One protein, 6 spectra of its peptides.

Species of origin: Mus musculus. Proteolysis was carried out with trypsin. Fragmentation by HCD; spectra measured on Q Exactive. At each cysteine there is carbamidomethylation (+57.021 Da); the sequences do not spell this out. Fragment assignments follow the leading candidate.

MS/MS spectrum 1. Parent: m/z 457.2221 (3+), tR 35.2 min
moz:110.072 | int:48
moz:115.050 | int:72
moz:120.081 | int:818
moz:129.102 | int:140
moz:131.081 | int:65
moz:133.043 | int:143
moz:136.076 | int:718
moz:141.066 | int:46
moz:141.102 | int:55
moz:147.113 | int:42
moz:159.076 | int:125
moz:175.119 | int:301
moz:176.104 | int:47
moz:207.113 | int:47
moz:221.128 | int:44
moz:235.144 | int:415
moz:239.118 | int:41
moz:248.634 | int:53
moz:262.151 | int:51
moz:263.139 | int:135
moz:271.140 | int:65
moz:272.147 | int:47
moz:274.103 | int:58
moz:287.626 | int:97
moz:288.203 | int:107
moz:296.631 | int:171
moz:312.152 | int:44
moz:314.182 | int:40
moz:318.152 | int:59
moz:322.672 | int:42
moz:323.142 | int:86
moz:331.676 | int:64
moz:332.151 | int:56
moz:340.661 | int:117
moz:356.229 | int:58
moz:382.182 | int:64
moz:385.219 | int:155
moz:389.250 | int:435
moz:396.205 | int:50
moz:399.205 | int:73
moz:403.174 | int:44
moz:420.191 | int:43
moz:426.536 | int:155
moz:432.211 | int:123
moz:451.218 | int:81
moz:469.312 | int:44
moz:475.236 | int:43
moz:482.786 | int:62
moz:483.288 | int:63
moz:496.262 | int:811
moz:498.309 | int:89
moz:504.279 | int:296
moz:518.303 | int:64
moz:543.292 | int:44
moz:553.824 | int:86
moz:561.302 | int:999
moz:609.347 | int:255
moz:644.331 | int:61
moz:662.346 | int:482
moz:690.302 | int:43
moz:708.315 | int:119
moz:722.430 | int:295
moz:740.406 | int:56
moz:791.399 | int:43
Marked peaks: 175.119 y1, 288.203 y2, 389.250 y3, 504.279 y4, 561.302 y5, 662.346 y6, 331.676 y6 2+, 403.174 b2, 708.315 b5, 543.292 y5-H2O, 272.147 y5-H2O 2+, 644.331 y6-H2O, 322.672 y6-H2O 2+, 791.399 y7-H2O, 396.205 y7-H2O 2+, 432.211 y8-NH3 2+, 475.236 y9-H2O 2+, 690.302 b5-H2O, 133.043 a1, 451.218 p-H2O 3+, 131.081 int. SA-CO, 141.066 int. SA-H2O, 159.076 int. SA, 274.103 int. TGD, 120.081 imm. F
Leading candidate: CK[GG]SAFTGDTLR
Probability: 99%

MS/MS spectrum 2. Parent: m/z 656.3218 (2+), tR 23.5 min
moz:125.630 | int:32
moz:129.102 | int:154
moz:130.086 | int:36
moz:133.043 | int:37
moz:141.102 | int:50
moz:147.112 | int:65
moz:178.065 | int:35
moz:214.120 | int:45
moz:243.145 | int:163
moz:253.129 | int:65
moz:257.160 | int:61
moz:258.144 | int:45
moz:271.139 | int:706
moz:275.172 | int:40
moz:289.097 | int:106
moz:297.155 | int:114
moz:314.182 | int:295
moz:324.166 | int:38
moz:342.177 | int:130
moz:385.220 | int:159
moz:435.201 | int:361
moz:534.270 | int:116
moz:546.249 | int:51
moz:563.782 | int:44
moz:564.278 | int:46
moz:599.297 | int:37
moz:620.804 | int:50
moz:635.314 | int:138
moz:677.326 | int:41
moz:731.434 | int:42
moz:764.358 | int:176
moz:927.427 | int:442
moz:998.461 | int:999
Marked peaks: 147.112 y1, 275.172 y2, 435.201 y3, 534.270 y4, 635.314 y5, 764.358 y6, 927.427 y7, 998.461 y8, 620.804 y9 2+, 314.182 b2, 385.220 b3, 677.326 b5, 129.102 y1-H2O, 130.086 y1-NH3, 257.160 y2-H2O, 258.144 y2-NH3, 297.155 b2-NH3, 289.097 int. CQ, 133.043 imm. C(cam)
Leading candidate: AK[GG]AYETVCQK
Probability: 99%

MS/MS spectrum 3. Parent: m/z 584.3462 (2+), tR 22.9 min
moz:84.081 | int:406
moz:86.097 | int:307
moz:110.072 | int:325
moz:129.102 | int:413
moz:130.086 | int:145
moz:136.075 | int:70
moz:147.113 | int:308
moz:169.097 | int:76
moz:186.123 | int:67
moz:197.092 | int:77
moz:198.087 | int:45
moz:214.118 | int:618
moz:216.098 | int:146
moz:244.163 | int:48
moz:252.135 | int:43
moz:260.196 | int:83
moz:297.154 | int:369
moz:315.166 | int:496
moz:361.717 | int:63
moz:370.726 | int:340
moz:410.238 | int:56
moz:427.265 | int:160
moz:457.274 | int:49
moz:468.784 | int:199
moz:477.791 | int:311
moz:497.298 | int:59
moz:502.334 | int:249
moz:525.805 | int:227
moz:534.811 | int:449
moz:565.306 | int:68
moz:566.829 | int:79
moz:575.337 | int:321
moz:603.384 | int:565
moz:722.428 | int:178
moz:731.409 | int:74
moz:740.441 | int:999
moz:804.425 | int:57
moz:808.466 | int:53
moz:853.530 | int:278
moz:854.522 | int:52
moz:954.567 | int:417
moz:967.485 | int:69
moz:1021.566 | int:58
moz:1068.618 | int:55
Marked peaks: 147.113 y1, 260.196 y2, 502.334 y3, 603.384 y4, 740.441 y5, 370.726 y5 2+, 853.530 y6, 427.265 y6 2+, 954.567 y7, 477.791 y7 2+, 1068.618 y8, 534.811 y8 2+, 214.118 b2, 315.166 b3, 565.306 b5, 1021.566 b8, 129.102 y1-H2O, 130.086 y1-NH3, 722.428 y5-H2O, 361.717 y5-H2O 2+, 468.784 y7-H2O 2+, 525.805 y8-H2O 2+, 197.092 b2-NH3, 297.154 b3-H2O, 410.238 b4-H2O, 186.123 a2, 575.337 p-H2O 2+, 198.087 int. NT-H2O, 216.098 int. NT, 457.274 int. TK[GG]L, 84.081 imm. K-NH3, 86.097 imm. L/I, 110.072 imm. H
Leading candidate: VNTLHTK[GG]LK
Probability: 99%

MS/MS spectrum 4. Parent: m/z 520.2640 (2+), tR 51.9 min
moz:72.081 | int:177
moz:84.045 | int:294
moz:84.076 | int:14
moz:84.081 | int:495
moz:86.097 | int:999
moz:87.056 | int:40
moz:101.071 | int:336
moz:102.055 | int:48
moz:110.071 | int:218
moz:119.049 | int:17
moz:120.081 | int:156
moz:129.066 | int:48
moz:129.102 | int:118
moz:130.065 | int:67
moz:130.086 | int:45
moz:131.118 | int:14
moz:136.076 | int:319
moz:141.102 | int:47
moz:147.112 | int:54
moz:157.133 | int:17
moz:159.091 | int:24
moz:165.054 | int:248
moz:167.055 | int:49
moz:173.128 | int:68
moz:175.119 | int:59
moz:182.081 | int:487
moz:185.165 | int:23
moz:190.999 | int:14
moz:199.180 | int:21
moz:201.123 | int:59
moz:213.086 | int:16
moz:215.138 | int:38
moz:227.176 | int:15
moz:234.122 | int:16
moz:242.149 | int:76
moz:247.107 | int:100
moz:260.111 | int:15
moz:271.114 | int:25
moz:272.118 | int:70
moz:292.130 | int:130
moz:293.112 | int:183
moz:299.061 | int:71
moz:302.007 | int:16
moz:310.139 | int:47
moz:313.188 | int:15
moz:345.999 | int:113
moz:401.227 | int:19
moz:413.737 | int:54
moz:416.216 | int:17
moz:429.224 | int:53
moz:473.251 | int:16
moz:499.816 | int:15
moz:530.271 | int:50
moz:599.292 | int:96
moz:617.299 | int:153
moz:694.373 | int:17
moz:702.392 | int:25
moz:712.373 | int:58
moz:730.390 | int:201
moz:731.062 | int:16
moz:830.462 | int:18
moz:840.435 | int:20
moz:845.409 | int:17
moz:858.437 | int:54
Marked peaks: 182.081 y1, 310.139 y2, 429.224 b2, 530.271 b3, 617.299 b4, 730.390 b5, 858.437 b6, 292.130 y2-H2O, 293.112 y2-NH3, 599.292 b4-H2O, 712.373 b5-H2O, 840.435 b6-H2O, 401.227 a2, 702.392 a5, 173.128 int. SL-CO, 201.123 int. SL, 242.149 int. LQ, 84.045 imm. Q-NH3, 86.097 imm. L/I, 101.071 imm. Q, 136.076 imm. Y, 159.091 imm. W
Leading candidate: K[GG]WTSLQY
Probability: 99%

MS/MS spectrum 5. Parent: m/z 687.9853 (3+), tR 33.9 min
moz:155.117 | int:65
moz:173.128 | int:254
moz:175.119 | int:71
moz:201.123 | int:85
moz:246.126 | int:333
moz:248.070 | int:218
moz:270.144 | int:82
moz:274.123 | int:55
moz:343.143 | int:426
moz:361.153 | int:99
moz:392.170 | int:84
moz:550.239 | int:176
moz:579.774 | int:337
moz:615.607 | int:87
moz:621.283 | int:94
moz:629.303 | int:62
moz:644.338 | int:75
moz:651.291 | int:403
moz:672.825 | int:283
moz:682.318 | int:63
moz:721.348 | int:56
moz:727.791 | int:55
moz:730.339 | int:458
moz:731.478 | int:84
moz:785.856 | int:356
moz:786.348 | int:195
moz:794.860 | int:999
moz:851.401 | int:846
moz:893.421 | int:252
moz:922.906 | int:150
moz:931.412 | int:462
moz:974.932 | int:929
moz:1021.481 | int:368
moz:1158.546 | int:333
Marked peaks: 175.119 y1, 392.170 y3, 550.239 y5, 651.291 y6, 893.421 y7, 1021.481 y8, 1158.546 y9, 579.774 y9 2+, 629.303 y10 2+, 672.825 y11 2+, 730.339 y12 2+, 794.860 y13 2+, 851.401 y14 2+, 931.412 y15 2+, 621.283 y15 3+, 974.932 y16 2+, 201.123 b2, 361.153 b3, 785.856 y13-H2O 2+, 786.348 y13-NH3 2+, 922.906 y15-NH3 2+, 343.143 b3-H2O, 173.128 a2, 246.126 int. CL-CO, 248.070 int. SC, 274.123 int. CL
Leading candidate: ISCLEDSVHQK[GG]TSAGCR
Probability: 99%

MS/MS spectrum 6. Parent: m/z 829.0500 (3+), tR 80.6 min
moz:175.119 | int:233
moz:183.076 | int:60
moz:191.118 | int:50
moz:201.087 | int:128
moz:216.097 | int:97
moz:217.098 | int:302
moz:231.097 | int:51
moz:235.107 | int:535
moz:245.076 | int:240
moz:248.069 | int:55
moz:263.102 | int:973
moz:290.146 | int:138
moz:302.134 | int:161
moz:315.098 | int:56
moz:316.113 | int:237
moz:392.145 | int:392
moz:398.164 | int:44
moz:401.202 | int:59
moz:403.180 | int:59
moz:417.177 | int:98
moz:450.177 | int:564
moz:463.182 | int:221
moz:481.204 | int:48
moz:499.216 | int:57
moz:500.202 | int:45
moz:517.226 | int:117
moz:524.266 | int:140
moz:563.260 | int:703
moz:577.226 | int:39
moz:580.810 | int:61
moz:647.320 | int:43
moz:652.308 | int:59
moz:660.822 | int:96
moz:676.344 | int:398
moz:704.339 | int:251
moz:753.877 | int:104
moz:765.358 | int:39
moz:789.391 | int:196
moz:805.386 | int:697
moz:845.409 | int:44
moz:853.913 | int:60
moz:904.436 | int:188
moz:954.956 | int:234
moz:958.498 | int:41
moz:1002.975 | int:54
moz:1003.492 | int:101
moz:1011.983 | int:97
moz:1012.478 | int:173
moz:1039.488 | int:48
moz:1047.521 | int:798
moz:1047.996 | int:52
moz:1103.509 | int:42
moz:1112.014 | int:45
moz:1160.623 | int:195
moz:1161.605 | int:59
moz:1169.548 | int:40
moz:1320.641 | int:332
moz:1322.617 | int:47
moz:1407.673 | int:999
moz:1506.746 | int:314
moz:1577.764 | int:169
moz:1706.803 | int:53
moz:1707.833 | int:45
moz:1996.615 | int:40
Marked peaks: 175.119 y1, 290.146 y2, 450.177 y3, 563.260 y4, 676.344 y5, 805.386 y6, 1047.521 y7, 524.266 y7 2+, 580.810 y8 2+, 1320.641 y9, 660.822 y9 2+, 1407.673 y10, 704.339 y10 2+, 1506.746 y11, 753.877 y11 2+, 1577.764 y12, 789.391 y12 2+, 853.913 y13 2+, 904.436 y14 2+, 954.956 y15 2+, 1011.983 y16 2+, 1112.014 y18 2+, 263.102 b2, 392.145 b3, 463.182 b4, 577.226 b5, 652.308 y9-NH3 2+, 1002.975 y16-H2O 2+, 1103.509 y18-NH3 2+, 235.107 a2, 183.076 int. EA-H2O, 201.087 int. EA, 216.097 int. NT, 231.097 int. TE, 245.076 int. DE, 248.069 int. SC, 302.134 int. TEA, 316.113 int. DEA, 401.202 int. TEAV, 403.180 int. TTEA, 1012.478 y16 2+ isotope
Leading candidate: FDEANTTEAVSCIK[GG]EILCDR
Probability: 99%

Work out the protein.
E3 ubiquitin-protein ligase RNF213 (Rnf213, E9Q555).